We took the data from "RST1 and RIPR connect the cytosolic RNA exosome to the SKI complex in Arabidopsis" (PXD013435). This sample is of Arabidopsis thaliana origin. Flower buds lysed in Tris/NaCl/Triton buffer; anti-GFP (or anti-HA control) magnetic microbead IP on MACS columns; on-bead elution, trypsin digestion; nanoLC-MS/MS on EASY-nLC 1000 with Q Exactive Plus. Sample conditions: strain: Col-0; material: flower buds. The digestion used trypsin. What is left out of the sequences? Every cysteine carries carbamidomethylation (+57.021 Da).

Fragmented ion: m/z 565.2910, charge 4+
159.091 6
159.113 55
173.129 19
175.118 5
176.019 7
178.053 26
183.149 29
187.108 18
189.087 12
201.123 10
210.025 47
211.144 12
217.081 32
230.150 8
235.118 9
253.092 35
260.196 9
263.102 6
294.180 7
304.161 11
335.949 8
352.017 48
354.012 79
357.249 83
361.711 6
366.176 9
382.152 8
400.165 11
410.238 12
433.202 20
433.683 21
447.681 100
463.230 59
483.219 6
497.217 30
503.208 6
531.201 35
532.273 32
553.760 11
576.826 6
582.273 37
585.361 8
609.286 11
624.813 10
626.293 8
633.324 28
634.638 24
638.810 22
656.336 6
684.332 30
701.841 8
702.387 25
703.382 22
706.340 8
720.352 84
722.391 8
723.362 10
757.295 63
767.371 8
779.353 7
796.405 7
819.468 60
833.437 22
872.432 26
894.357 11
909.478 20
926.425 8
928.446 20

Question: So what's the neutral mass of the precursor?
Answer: (m/z − 1.00728) × 4 = 2257.135 Da.

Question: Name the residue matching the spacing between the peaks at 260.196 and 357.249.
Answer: The residue mass of proline (P) is 97.053, which matches the gap of 97.053.

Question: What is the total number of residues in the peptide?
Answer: It contains 19 residues.

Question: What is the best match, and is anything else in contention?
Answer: HDFMPEHVLGLYPHIDPLK, probability 0.99

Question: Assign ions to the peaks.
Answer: int. PL-CO at 183.149; int. PL at 211.144; int. PH at 235.118; b2 at 253.092; y2 at 260.196; int. DF at 263.102; y3 at 357.249; y6^2+ at 361.711; int. EHV at 366.176; b3-H2O at 382.152; b3 at 400.165; y7^2+ at 410.238; b7^2+ at 447.681; int. PEHV at 463.230; b8^2+ at 497.217; a4 at 503.208; b4 at 531.201; b9^2+ at 553.760; y10^2+ at 576.826; b10^2+ at 582.273; y5 at 585.361; b16^3+ at 634.638; b11^2+ at 638.810; b12^2+ at 720.352; b6 at 757.295; y7 at 819.468; b7 at 894.357

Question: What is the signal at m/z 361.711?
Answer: m/z: 361.711 | Ion: y6^2+ | Description: the last 6 residues (HIDPLK), charge 2+

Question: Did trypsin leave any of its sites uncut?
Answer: Missed cleavages: none.